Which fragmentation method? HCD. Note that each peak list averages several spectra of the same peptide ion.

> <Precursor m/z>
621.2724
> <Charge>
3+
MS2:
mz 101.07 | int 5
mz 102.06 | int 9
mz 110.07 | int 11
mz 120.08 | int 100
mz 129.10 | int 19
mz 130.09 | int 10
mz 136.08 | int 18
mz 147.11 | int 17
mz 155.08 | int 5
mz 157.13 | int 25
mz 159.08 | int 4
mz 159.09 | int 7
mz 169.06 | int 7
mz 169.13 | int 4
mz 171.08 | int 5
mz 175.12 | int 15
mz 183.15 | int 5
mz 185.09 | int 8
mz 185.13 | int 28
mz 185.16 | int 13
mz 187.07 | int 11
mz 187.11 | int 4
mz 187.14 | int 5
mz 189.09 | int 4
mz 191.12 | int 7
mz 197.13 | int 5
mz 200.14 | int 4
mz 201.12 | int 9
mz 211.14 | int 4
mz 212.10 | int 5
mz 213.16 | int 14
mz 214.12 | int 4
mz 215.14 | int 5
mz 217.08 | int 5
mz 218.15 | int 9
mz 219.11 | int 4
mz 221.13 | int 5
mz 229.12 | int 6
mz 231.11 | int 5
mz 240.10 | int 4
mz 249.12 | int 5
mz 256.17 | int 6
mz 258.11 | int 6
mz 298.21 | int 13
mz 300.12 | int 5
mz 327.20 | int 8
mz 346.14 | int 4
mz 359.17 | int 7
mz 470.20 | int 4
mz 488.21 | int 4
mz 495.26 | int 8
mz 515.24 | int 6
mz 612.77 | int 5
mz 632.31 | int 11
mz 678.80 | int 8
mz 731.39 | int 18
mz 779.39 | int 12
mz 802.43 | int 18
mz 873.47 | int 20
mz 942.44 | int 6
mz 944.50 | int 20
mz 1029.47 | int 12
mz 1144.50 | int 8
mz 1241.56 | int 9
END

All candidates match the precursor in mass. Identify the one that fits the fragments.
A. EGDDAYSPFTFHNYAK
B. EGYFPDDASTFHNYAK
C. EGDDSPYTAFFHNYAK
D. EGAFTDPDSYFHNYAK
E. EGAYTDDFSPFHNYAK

Option D, EGAFTDPDSYFHNYAK. b and y ion matches: 7 for A, 7 for B, 7 for C, 13 for D and 8 for E.

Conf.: confident, 99%
Fragment ions: 102.06 a_1; 110.07 imm. H; 120.08 imm. F; 129.10 y_1-H2O; 130.09 y_1-NH3; 136.08 imm. Y; 147.11 y_1; 159.08 a_2; 169.06 b_2-H2O; 187.07 b_2; 189.09 TD-CO internal; 191.12 AF-CO internal; 200.14 y_2-H2O; 201.12 y_2-NH3; 217.08 TD internal; 218.15 y_2; 219.11 AF internal; 221.13 FT-CO internal; 231.11 FT-H2O internal; 240.10 b_3-H2O; 249.12 FT internal; 258.11 b_3; 300.12 PDS internal; 488.21 b_5-H2O; 495.26 y_4; 515.24 y_8++; 612.77 y_10-NH3++; 632.31 y_5; 678.80 y_11++; 779.39 y_6; 942.44 y_7; 1029.47 y_8; 1144.50 y_9; 1241.56 y_10